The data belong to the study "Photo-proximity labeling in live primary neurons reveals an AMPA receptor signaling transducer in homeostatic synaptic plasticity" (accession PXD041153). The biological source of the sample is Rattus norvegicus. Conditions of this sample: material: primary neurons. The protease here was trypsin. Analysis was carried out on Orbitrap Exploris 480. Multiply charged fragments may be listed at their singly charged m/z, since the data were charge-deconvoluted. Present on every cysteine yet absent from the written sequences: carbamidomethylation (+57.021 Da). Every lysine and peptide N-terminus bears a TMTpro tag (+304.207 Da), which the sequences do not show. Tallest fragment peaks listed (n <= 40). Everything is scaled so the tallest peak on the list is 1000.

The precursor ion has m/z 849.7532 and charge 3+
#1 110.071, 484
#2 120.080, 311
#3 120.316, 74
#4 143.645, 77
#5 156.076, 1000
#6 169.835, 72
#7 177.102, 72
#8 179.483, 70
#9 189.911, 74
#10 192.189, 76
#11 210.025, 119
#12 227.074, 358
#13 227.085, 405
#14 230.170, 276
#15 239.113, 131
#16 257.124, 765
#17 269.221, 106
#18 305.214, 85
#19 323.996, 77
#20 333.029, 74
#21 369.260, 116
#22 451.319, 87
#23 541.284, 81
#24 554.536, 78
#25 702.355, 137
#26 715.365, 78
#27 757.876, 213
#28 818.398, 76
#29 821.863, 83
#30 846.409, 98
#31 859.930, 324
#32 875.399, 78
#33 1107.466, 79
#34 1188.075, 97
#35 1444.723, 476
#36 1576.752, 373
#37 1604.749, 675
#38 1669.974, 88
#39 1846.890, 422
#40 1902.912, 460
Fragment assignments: 156.076 (y1) | 257.124 (y2) | 702.355 (y6) | 369.260 (b1 2+) | 1444.723 (b7) | 1604.749 (b8) | 1902.912 (b11) | 239.113 (y2-H2O) | 1188.075 (b15-NH3 2+) | 1576.752 (a8) | 110.071 (immonium H) | 120.080 (immonium F) | 305.214 (cleaved tag)
Possible sequences:
  KESESCDCLQGFQLTH	90%
Mods: only the fixed ones | Molecular formula: C95[13C]14H173N25[15N]4O36S2 | Monoisotopic mass: 2546.2391 Da | Precursor mass error: -0.5 ppm | Matched intensity: 58% | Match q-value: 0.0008 | Specificity: one end was not made by the enzyme | Order not shown by the fragments: E2-D7, L9-Q10, F12-L14